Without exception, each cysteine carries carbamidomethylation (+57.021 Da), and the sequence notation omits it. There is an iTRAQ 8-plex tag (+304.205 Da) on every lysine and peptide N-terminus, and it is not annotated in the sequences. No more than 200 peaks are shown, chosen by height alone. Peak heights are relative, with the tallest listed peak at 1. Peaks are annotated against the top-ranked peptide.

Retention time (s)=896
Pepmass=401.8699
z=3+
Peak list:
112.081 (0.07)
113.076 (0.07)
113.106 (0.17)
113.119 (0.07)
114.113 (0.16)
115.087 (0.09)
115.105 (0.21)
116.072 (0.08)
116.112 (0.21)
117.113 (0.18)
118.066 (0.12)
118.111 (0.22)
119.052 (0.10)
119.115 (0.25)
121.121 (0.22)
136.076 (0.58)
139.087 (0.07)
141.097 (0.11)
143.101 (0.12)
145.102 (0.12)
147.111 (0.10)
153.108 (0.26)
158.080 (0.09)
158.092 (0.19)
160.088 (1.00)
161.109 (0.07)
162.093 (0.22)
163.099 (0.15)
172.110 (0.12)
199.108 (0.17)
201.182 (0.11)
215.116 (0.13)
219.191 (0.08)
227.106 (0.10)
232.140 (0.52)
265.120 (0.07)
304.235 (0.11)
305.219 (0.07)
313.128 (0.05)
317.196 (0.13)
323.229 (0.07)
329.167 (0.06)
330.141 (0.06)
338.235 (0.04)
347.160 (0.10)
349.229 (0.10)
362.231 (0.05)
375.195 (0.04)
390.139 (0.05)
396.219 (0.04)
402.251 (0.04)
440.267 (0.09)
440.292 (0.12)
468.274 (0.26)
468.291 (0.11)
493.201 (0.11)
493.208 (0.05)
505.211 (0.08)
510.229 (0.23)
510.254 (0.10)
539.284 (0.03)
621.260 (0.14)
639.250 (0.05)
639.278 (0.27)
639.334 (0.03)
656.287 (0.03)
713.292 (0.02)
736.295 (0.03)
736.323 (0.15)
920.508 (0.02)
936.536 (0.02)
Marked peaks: 232.140 y2, 510.229 y4, 639.278 y5, 736.323 y6, 468.274 b1, 158.092 y1-NH3, 215.116 y2-NH3, 330.141 y3-NH3, 493.201 y4-NH3, 621.260 y5-H2O, 136.076 imm. Y, 113.106 reporter ion, 113.119 reporter ion, 114.113 reporter ion, 115.105 reporter ion, 116.112 reporter ion, 117.113 reporter ion, 118.111 reporter ion, 119.115 reporter ion, 121.121 reporter ion
What it could be:
1) YPEYDGR - 0.98
Mods: only the fixed ones
Calculated monoisotopic mass: 1202.5875 Da
Mass error: +0.3 ppm
Matched intensity: 46%
Bonds covered: 4 of 6
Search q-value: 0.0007

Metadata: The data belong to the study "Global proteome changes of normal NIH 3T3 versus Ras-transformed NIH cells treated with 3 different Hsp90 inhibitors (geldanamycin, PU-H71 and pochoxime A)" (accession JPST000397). Sample species: Mus musculus. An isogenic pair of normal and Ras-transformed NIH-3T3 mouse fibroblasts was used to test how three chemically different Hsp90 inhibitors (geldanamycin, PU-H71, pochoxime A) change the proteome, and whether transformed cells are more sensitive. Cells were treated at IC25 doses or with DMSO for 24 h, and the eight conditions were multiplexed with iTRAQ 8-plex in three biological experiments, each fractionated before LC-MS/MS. Experimental condition: material: cultured fibroblast cells; time: 24 h treatment; medium: DMEM with 10% fetal bovine serum; mixed in run: normal NIH-3T3 and Ras-transformed NIH-3T3 cells treated with vehicle (DMSO), geldanamycin, PU-H71 or pochoxime A. Digestion: trypsin. Source instrument: TripleTOF 5600.